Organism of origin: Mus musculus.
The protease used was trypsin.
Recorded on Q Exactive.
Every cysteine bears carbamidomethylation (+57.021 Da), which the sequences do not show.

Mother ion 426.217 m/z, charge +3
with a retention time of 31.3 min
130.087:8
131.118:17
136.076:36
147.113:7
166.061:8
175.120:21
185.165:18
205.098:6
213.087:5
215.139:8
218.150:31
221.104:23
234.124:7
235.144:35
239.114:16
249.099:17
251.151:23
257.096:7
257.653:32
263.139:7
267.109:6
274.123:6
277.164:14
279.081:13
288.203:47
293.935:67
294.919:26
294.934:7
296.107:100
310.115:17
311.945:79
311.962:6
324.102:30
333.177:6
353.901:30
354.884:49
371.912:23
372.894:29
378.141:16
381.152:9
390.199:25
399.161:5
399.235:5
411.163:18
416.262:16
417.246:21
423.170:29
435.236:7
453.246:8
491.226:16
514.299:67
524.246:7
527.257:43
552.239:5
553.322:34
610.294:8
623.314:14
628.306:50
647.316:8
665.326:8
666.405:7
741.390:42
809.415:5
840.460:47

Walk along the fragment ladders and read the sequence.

The uncharged mass of the precursor at m/z 426.217 (3+) is 1275.629 Da.

y ladder from the C-terminus, baseline water + proton = 19.018:
y1 147.113: +128.095 = K
y2 218.150: +71.037 = A
y3 333.177: +115.027 = D
y4 390.199: +57.022 = G
y5 527.257: +137.058 = H
y6 628.306: +101.049 = T
y7 741.390: +113.084 = L/I
y8 840.460: +99.070 = V
Gap from the last y ion to MH+: 436.18 = a gap, left open

Combined: <436.18>VLTHGDAK. These steps give only the mass of each gap. L stands for leucine or isoleucine, which have the same mass.

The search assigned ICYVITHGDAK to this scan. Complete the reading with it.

IC[Carbamidomethyl]Y accounts for the 436.18 gap (calc. 436.178).
Whole peptide: calculated 1275.628 Da, measured 1275.629.

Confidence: 99%
Assigned peaks:
ion	m/z
y6	628.306
y8	840.460
y5	527.257
y7	741.390
immonium Y	136.076
y2	218.150
int(CYV)	423.170
y4	390.199
int(THGD)	411.163
int(HGD)	310.115
int(HGDA)	381.152
y6-H2O	610.294
y1-NH3	130.087
y1	147.113
y3	333.177
b2	274.123